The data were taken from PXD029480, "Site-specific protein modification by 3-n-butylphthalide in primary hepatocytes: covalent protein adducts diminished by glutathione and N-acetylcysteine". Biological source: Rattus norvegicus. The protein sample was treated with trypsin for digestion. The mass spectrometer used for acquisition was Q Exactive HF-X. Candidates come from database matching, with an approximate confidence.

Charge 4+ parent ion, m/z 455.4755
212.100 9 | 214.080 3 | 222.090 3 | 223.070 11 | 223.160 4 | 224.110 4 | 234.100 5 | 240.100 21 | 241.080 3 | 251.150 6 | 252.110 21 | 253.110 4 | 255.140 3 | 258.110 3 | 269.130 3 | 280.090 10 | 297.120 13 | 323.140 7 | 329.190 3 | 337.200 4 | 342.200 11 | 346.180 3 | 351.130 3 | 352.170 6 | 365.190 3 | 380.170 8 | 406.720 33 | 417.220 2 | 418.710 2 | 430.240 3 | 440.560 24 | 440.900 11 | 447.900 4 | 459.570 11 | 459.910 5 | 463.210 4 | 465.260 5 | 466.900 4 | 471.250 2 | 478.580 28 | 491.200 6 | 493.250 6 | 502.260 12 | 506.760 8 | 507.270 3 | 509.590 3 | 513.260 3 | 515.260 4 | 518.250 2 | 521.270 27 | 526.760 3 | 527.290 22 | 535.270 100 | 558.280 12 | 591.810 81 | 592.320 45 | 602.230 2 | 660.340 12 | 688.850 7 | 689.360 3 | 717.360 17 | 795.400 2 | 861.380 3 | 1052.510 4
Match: EQGAGGHLGAEERPTGPR - 99%
Chemical formula: C74H119N27O27
Precursor mass error: -2.2 ppm
Matched intensity: 69%
Bond coverage: 14 of 17
Source protein: Protein 4.1 (Epb41, A6ISR5)
Residues: 807-824
Protein's organism: Rattus norvegicus
Neutral mass: 1817.873 Da
Ions assigned:
212.100 9 "?" | 214.080 3 "?" | 222.090 3 "?" | 223.070 11 "?" | 223.160 4 "?" | 224.110 4 "?" | 234.100 5 "?" | 240.100 21 "b2-H2O" | 241.080 3 "b2-NH3" | 251.150 6 "internal HL" | 252.110 21 "internal GGH" | 253.110 4 "?" | 255.140 3 "y2-NH3" | 258.110 3 "b2" | 269.130 3 "?" | 280.090 10 "?" | 297.120 13 "b3-H2O" | 323.140 7 "?" | 329.190 3 "y3" | 337.200 4 "?" | 342.200 11 "y6++" | 346.180 3 "?" | 351.130 3 "?" | 352.170 6 "?" | 365.190 3 "internal GGHL" | 380.170 8 "?" | 406.720 33 "y7++" | 417.220 2 "?" | 418.710 2 "?" | 430.240 3 "y4" | 440.560 24 "y12+++" | 440.900 11 "?" | 447.900 4 "?" | 459.570 11 "y13+++" | 459.910 5 "?" | 463.210 4 "?" | 465.260 5 "?" | 466.900 4 "?" | 471.250 2 "y8++" | 478.580 28 "y14+++" | 491.200 6 "?" | 493.250 6 "?" | 502.260 12 "y15+++" | 506.760 8 "y9++" | 507.270 3 "?" | 509.590 3 "?" | 513.260 3 "?" | 515.260 4 "?" | 518.250 2 "?" | 521.270 27 "y16+++" | 526.760 3 "y10-NH3++" | 527.290 22 "y5" | 535.270 100 "y10++" | 558.280 12 "?" | 591.810 81 "y11++" | 592.320 45 "?" | 602.230 2 "?" | 660.340 12 "y12++" | 688.850 7 "y13++" | 689.360 3 "?" | 717.360 17 "y14++" | 795.400 2 "y7-NH3" | 861.380 3 "b10-NH3" | 1052.510 4 "y10-NH3"